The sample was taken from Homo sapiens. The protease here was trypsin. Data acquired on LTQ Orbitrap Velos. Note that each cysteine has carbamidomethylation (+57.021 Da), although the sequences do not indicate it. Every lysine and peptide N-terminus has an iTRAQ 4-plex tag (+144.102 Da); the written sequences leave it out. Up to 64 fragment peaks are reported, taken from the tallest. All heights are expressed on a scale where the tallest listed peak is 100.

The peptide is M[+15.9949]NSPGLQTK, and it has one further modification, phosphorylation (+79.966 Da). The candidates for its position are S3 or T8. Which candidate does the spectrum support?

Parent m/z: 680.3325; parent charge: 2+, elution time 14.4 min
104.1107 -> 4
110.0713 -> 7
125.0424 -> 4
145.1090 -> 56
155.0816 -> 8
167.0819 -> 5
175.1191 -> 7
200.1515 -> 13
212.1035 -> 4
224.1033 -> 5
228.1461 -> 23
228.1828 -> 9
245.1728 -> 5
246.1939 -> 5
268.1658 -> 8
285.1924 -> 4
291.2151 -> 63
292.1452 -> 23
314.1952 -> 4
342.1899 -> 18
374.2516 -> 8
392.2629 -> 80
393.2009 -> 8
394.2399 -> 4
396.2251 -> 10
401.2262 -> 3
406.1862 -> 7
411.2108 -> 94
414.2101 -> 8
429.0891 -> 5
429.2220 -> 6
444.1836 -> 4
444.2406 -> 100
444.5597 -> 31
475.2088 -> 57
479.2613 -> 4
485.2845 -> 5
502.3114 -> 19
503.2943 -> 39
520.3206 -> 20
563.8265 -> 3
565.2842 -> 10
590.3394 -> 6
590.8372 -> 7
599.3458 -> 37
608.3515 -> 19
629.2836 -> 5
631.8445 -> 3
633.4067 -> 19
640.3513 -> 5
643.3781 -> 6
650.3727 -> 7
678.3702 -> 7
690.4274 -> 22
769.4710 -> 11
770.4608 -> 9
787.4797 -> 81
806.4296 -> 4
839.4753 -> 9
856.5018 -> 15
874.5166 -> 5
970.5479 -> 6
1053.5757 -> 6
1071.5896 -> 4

Agreement with y2+ at 392.2629, y5+ at 690.4274 and y6+ at 787.4797 is found for S3 but not for T8. The modification sits at S3, so the peptide is M[+15.9949]NS[+79.9663]PGLQTK.

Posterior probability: 0.99
Interpreted peaks: y1+ at 291.2151, y2+ at 392.2629, y3+ at 520.3206, y4+ at 633.4067, y5+ at 690.4274, y6+ at 787.4797, y6++ at 394.2399, b1+ at 292.1452, b2+ at 406.1862, y2-H2O+ at 374.2516, y3-H2O+ at 502.3114, y3-NH3+ at 503.2943, y6-H2O+ at 769.4710, y6-NH3+ at 770.4608, y7-H3PO4+ at 856.5018, y8-H3PO4+ at 970.5479, b2-CH4SO+ at 342.1899, b3-H3PO4+ at 475.2088, b5-H3PO4+ at 629.2836, internal PG at 155.0816, internal PGL at 268.1658, internal PGLQ at 396.2251, tag ion at 145.1090